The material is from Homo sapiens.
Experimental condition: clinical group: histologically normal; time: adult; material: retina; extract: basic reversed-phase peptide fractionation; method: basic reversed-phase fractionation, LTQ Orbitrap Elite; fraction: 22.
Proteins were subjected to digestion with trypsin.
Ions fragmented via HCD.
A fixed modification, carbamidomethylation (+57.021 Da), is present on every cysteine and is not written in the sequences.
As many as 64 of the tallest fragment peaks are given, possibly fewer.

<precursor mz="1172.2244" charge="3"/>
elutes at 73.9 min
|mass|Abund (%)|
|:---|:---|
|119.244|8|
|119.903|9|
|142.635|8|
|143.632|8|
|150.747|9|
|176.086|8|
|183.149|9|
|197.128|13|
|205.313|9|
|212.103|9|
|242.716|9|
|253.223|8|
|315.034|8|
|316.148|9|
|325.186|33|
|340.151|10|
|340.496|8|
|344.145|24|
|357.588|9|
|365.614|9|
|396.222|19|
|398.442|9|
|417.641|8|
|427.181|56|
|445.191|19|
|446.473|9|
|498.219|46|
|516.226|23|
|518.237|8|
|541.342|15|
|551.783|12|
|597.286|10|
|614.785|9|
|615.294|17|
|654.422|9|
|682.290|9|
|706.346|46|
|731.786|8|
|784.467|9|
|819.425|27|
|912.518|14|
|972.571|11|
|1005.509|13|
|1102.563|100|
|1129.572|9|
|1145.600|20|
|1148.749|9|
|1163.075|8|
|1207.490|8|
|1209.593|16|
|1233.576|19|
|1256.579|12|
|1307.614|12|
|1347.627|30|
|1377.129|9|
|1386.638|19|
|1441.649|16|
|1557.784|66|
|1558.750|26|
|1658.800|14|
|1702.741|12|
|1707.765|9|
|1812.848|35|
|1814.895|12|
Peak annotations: a3 = 316.15 | internal PIN = 325.19 | b3 = 344.15 | b4-H2O = 427.18 | b4 = 445.19 | b5-H2O = 498.22 | b5 = 516.23 | y10++ = 551.78 | b6-H2O = 597.29 | b6 = 615.29 | y7 = 706.35 | y8 = 819.43 | y9 = 1005.51 | y10 = 1102.56 | y11 = 1233.58 | y24++ = 1307.61 | y12 = 1347.63 | y26++ = 1386.64 | y27-H2O++ = 1441.65 | y14 = 1557.78 | y15 = 1658.80 | b16 = 1702.74
Leading candidate: DDLTAVQGTTPYTHSN[Deamidated]PGTPINMPWLGSTQTGR - high
Monoisotopic mass: 3513.6471 Da
Precursor error: +1.2 ppm
Explained intensity: 57%
Protein's organism: Homo sapiens
Measured neutral mass: 3513.651 Da